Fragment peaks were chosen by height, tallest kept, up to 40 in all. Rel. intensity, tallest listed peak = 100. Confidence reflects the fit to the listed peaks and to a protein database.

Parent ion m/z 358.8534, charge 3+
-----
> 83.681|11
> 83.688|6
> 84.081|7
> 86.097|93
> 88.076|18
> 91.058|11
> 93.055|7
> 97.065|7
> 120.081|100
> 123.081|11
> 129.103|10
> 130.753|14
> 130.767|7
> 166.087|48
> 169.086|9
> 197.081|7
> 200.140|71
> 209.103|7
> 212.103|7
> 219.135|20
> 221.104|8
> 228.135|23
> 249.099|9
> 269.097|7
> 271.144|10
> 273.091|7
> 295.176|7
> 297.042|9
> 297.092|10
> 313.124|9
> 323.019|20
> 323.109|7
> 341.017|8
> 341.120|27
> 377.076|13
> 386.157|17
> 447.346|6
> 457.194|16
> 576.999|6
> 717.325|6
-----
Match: (pyro)-QHHAKPNIF
Match probability: 95%
Modified residues: cyclisation to pyroglutamate on the N-terminus
Chemical formula: C50H71N15O12
Backbone bonds with an ion: 4 of 8
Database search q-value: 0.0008
Order not fixed by the main ion series: Q1-H2, K5-I8
Fragment assignments: 120.081 Imm-F | 86.097 Imm-L/I | 200.140 internal-AK | 166.087 y1 | 228.135 internal-NI | 386.157 b3 | 457.194 b4 | 249.099 b2 | 221.104 a2 | 84.081 Imm-K-NH3 | 209.103 internal-HA | 212.103 internal-PN

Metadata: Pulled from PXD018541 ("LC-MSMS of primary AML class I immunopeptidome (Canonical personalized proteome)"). Sample: Homo sapiens. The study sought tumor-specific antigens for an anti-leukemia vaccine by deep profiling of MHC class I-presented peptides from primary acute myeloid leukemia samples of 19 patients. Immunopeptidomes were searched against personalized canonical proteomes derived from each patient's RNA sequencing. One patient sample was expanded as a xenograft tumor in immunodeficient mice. About 98 million thawed leukemic blasts were snap-frozen. MHC class I peptides were immunopurified and analysed by label-free LC-MS/MS on a Q Exactive HF, mostly in two technical replicates per sample. No protease was added before measurement. Instrument used: Q Exactive HF.